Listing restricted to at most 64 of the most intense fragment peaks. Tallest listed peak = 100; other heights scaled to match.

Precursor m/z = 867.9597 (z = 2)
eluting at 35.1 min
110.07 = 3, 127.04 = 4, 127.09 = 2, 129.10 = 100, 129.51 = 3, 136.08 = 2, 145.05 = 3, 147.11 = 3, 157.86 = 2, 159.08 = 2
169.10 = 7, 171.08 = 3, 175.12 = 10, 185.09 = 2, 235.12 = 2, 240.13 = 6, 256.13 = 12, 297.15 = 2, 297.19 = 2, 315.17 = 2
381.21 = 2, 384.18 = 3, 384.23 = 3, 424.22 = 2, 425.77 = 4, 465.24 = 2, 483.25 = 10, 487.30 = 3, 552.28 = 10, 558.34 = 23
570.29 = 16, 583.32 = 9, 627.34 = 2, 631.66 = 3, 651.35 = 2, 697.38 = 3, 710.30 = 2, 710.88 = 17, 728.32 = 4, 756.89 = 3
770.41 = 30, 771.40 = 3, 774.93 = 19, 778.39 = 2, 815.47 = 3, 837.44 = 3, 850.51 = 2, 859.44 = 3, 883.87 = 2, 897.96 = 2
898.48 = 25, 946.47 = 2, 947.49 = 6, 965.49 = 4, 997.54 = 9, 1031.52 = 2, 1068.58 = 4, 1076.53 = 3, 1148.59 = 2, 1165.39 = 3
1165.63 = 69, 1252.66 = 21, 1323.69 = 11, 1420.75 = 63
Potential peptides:
  GEKPASPAVQPDAALQR	99%
Molecular formula: C74H123N23O25 | Calculated monoisotopic mass: 1733.9060 Da | Precursor mass error: -0.7 ppm | Intensity explained: 68% | Backbone bonds with an ion: 12 of 16 | Protein match: Receptor-type tyrosine-protein phosphatase-like N (PTPRN, Q16849) | Residues: 321-337 | Neutral mass: 1733.905 Da | Residues the ladder does not order: G1-E2, P11-D12, A14-Q16
Annotated peaks:
* 159.08 = a2+
* 169.10 = internal PA
* 175.12 = y1+
* 185.09 = internal SP
* 256.13 = internal PAS
* 297.15 = b3-H2O+
* 297.19 = internal KPA
* 315.17 = b3+
* 424.22 = internal PASPA
* 465.24 = b5-H2O+
* 483.25 = b5+
* 487.30 = y4+
* 552.28 = b6-H2O+
* 558.34 = y5+
* 570.29 = b6+
* 583.32 = y11++
* 710.88 = y14++
* 770.41 = y7+
* 774.93 = y15++
* 837.44 = b9+
* 859.44 = parent-NH3++
* 898.48 = y8+
* 947.49 = b10-H2O+
* 965.49 = b10+
* 997.54 = y9+
* 1068.58 = y10+
* 1165.63 = y11+
* 1252.66 = y12+
* 1323.69 = y13+
* 1420.75 = y14+

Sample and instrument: The sample under study is from Homo sapiens. The sample: material: tumor tissue; clinical group: adamantinomatous craniopharyngioma. Proteins were proteolysed with trypsin. Mass spectrometer: Q Exactive Plus. Fragmentation method: HCD.